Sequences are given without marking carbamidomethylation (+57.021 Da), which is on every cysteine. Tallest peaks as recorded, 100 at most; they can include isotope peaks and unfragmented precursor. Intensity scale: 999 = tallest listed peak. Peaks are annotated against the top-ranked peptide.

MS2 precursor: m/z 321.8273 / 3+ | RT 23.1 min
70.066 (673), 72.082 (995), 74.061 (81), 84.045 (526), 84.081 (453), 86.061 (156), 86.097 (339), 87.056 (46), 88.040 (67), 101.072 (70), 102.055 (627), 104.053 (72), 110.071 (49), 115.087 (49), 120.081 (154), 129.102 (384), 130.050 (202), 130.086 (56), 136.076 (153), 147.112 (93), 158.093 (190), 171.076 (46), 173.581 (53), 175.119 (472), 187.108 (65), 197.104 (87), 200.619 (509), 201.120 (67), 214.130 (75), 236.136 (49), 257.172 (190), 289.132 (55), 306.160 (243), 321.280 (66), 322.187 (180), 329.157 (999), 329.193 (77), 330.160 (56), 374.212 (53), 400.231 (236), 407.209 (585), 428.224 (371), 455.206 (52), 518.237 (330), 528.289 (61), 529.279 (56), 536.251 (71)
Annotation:
mz,ion
175.119,y1 +R
306.160,y2 +M
407.209,y3 +T
536.251,y4 +E
214.130,b2 +GR
329.157,b3 +D
428.224,b4 +V
158.093,y1-NH3
289.132,y2-NH3
518.237,y4-H2O
197.104,b2-NH3
400.231,a4
72.082,imm. V
74.061,imm. T
84.045,imm. E-H2O
88.040,imm. D
102.055,imm. E
104.053,imm. M
330.160,b3 isotope
Rank 1: GRDVETMR (secure, 99%)
Formula: C37H66N14O14S | Intensity explained: 58% | From protein: Importin subunit alpha-4 (Kpna3, O35344) | Protein positions: 19-26 | Stretches of unproven order: G1-R2

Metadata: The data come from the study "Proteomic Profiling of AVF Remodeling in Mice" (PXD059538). The biological source of the sample is Mus musculus. The sample: material: inferior vena cava tissue; time: postoperative day 7. Digestion enzyme: trypsin. Tandem mass spectra were obtained on Q Exactive HF.